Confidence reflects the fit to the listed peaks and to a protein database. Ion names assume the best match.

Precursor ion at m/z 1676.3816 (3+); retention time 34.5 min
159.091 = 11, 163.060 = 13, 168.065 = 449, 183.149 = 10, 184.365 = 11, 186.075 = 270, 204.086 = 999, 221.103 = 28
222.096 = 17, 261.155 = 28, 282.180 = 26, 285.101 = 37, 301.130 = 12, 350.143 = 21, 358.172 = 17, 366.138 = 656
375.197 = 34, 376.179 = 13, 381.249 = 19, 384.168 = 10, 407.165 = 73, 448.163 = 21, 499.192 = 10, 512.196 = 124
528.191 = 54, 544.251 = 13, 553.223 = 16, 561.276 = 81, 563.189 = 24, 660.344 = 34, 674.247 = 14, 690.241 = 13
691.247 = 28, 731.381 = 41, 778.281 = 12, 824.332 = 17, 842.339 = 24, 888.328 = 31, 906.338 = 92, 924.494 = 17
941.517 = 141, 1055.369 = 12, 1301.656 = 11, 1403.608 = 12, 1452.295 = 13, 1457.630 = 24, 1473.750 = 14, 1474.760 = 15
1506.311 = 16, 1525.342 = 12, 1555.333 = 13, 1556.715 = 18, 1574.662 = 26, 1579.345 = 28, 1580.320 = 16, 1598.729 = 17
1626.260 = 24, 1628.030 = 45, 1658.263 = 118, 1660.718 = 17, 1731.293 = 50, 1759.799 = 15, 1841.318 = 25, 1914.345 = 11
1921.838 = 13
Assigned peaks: no ion series assigned
ID: no peptide assigned

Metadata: Enzyme used for proteolysis: trypsin. Fragmentation was done with HCD.